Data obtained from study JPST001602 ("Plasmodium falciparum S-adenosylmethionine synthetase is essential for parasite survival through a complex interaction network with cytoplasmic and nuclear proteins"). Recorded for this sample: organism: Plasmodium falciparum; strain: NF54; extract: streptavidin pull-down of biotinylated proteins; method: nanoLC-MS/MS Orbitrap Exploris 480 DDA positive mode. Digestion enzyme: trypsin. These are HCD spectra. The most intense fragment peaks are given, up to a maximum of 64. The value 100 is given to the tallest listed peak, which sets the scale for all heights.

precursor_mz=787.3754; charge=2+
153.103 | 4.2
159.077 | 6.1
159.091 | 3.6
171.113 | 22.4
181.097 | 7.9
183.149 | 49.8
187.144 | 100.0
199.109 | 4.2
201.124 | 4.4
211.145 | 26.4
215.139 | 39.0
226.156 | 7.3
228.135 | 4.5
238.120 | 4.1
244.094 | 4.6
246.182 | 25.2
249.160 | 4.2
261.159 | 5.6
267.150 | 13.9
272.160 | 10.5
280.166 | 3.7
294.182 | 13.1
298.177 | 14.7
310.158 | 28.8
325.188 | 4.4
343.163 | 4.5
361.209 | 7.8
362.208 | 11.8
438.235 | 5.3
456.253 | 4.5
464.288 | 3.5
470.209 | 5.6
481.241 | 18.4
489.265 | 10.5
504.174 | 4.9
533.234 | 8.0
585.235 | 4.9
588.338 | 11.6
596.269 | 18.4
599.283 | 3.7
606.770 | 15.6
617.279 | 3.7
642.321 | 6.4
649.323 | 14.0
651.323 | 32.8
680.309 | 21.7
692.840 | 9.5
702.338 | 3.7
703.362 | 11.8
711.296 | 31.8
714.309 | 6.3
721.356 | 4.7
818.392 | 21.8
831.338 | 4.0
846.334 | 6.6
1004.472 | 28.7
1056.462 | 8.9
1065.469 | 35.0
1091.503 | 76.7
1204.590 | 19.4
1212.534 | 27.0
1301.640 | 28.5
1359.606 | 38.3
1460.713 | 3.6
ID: TIFFK(bio)DDGNYK, probable
Formula: C73H104N16O21S
Error: +5.1 ppm
Backbone bonds with an ion: 6 of 10
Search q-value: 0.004
Measured neutral mass: 1572.736 Da
Assignments: 187.144 a2, 215.139 b2, 1359.606 y9, 1065.469 y7, 711.296 y6, 1212.534 y8, 680.309 y9++, 596.269 y5, 481.241 y4, 606.770 y8++, 362.208 b3, 533.234 y7++, 585.235 int(K(bio)DD), 617.279 int(FK(bio)D)